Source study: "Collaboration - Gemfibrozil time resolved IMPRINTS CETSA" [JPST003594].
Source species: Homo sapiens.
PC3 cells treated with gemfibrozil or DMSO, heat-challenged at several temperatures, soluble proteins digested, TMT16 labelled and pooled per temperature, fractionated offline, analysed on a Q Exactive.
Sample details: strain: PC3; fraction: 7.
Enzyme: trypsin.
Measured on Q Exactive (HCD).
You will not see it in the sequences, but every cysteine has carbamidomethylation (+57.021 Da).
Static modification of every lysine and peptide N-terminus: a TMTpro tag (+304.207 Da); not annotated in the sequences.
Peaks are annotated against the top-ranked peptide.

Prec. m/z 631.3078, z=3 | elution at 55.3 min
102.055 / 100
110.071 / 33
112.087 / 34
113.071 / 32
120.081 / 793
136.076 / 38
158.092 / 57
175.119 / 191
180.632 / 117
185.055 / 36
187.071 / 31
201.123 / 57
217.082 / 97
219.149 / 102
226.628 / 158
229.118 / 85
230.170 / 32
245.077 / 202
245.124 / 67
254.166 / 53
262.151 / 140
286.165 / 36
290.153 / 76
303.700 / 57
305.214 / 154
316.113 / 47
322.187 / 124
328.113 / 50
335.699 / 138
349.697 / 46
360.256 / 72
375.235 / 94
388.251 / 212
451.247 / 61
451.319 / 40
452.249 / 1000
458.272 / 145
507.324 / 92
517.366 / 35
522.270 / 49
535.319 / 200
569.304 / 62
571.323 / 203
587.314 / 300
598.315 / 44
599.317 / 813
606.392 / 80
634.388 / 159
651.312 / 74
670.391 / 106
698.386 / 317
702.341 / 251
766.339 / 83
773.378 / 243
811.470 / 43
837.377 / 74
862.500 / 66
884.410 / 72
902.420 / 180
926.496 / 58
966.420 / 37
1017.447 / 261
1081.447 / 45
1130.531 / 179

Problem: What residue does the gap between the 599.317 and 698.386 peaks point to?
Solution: Between the peaks lies a gap of 99.069, matching valine (V), for which the residue mass is 99.068.

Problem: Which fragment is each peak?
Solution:
imm(E)	102.06
imm(R-NH3)	112.09
imm(F)	120.08
y1-NH3	158.09
y1	175.12
AD internal	187.07
LS internal	201.12
DE-CO internal	217.08
LD internal	229.12
DE internal	245.08
y2-NH3	245.12
y2	262.15
intact tag	305.21
DEA internal	316.11
y3	375.24
b1	452.25
y4-CH4SO	458.27
y4	522.27
b2-CH4SO	535.32
a2	571.32
y5-CH4SO	587.31
b2	599.32
b3-CH4SO	634.39
y5	651.31
a3	670.39
b3	698.39
y6-CH4SO	702.34
y6	766.34
y7-CH4SO	773.38
b4	811.47
y7	837.38
b5-CH4SO	862.50
y8-CH4SO	902.42
b5	926.50
y8	966.42
y9-CH4SO	1017.45
y9	1081.45
y10-CH4SO	1130.53

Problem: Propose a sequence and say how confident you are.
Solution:
1) M[+15.9949]FVLDEADEM[+15.9949]LSR 99%

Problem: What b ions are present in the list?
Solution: b1, b2, b3, b4 and b5.